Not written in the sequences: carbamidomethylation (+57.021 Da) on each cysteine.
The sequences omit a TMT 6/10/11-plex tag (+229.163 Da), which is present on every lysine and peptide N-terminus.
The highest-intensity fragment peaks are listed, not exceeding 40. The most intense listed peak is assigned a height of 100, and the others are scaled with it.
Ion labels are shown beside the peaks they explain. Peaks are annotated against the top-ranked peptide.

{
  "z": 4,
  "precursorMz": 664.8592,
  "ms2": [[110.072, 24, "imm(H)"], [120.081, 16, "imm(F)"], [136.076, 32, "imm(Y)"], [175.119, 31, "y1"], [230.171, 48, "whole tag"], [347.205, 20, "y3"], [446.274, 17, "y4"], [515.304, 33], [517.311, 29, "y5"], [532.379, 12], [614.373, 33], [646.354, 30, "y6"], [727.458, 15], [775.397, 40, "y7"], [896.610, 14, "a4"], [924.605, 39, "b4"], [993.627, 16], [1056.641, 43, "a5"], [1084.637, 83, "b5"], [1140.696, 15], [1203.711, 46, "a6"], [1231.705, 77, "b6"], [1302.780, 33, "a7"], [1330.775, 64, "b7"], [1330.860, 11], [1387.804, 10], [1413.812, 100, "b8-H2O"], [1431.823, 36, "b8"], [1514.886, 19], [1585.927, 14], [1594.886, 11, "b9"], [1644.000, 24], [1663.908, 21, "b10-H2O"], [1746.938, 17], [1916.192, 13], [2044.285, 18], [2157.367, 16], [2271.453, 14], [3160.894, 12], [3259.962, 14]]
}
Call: IKSHCFVTYSTVEEAVATR - confident
PTMs: only the fixed ones
Formula: C112[13C]8H192N28[15N]2O35S
Theoretical neutral mass: 2655.4096 Da
Precursor mass error: -0.7 ppm
Bond coverage: 12 of 18
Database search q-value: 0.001
Source protein: Apoptotic chromatin condensation inducer in the nucleus (ACIN1, Q9UKV3)
Taxon: Homo sapiens
Precursor neutral mass: 2655.408 Da

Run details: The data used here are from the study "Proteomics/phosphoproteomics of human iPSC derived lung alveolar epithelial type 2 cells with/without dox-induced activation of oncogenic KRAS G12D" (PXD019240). The sample was taken from Homo sapiens. Sample conditions: strain: iPSC line with NKX2-1 GFP and SFTPC tdTomato reporters; material: iPSC-derived alveolar epithelial type 2 cells; genotype: doxycycline-inducible KRAS G12D in AAVS1; extract: whole proteome; tmt mix: doxycycline vs vehicle. Enzyme used for proteolysis: trypsin. Acquisition instrument: Q Exactive HF-X. Where isotope peaks gave a fragment's charge, it was converted to its singly charged m/z.